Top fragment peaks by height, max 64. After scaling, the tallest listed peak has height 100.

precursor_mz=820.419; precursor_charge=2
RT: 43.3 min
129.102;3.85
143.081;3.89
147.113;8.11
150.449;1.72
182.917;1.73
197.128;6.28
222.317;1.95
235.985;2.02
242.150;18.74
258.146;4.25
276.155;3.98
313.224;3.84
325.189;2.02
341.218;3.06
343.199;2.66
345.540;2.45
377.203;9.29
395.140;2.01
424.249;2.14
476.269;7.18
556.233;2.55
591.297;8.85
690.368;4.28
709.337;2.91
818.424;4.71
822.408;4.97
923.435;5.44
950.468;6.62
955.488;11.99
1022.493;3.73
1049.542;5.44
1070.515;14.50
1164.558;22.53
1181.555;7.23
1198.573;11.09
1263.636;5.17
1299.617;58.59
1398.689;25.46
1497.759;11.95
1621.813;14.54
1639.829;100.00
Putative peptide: AAVVTQDHQVDVTEK
Est. probability: 0.99
Matched intensity: 88%
Cleavages seen: 13 of 14
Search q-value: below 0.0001
Neutral mass: 1638.823 Da
Order taken from the database: none
Peak labels:
129.102  y_1-H2O
143.081  b_2
147.113  y_1
242.150  b_3
258.146  y_2-H2O
276.155  y_2
313.224  a_4
341.218  b_4
377.203  y_3
424.249  b_5-H2O
476.269  y_4
591.297  y_5
690.368  y_6
818.424  y_7
822.408  b_8
950.468  b_9
955.488  y_8
1049.542  b_10
1070.515  y_9
1164.558  b_11
1181.555  y_10-NH3
1198.573  y_10
1263.636  b_12
1299.617  y_11
1398.689  y_12
1497.759  y_13
1639.829  p

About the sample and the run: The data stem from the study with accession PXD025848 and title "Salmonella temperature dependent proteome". Species of origin: Salmonella enterica subsp. enterica serovar Typhimurium str. 14028S. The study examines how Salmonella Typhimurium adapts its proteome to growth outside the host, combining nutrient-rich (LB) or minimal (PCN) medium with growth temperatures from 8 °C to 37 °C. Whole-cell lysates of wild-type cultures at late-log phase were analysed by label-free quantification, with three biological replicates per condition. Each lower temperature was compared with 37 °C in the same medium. Sample conditions: strain: 14028s (NCTC 12023); genotype: wild type; material: whole cell lysate; treatment: growth temperature 20 °C; medium: LB medium. Digestion protease: trypsin. Run on Q Exactive.